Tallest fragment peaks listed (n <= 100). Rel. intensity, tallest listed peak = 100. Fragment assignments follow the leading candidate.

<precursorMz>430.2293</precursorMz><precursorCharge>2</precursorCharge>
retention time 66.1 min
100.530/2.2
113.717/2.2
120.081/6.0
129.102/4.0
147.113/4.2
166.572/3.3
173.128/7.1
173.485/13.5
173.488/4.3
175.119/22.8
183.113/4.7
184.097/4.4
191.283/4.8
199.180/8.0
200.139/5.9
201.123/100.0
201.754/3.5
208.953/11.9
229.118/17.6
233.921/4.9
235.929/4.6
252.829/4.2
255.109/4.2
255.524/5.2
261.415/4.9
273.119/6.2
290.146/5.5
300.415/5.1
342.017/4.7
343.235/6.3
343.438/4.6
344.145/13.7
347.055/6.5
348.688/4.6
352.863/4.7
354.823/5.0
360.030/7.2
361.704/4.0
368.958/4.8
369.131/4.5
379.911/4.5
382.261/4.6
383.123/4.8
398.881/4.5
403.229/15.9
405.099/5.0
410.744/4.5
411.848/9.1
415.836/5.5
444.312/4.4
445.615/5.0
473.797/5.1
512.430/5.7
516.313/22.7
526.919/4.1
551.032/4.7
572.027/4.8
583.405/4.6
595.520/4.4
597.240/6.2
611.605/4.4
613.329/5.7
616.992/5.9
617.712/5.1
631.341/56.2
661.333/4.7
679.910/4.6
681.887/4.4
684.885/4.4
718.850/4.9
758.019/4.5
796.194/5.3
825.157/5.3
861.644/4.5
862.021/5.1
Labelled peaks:
* 201.12 = a2
* 631.34 = y5
* 175.12 = y1
* 516.31 = y4
* 229.12 = b2
* 403.23 = y3
* 344.15 = b3
* 273.12 = y2-NH3
* 613.33 = y5-H2O
* 290.15 = y2
ID: DLDIIDR (0.99)
Modified residues: none | Molecular formula: C36H62N10O14 | Precursor error: -0.8 ppm | Cleavages seen: 5 of 6 | Protein's organism: Chlamydomonas reinhardtii | Order not fixed by the main ion series: D1-L2

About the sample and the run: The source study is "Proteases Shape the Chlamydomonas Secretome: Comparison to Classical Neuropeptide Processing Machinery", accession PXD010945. Biological source: Chlamydomonas reinhardtii. Sample conditions: material: soluble secretome of mating gametes; extract: SDS-PAGE gel slice, tryptic digest. The sample was digested using trypsin. Spectra were acquired on Orbitrap Fusion.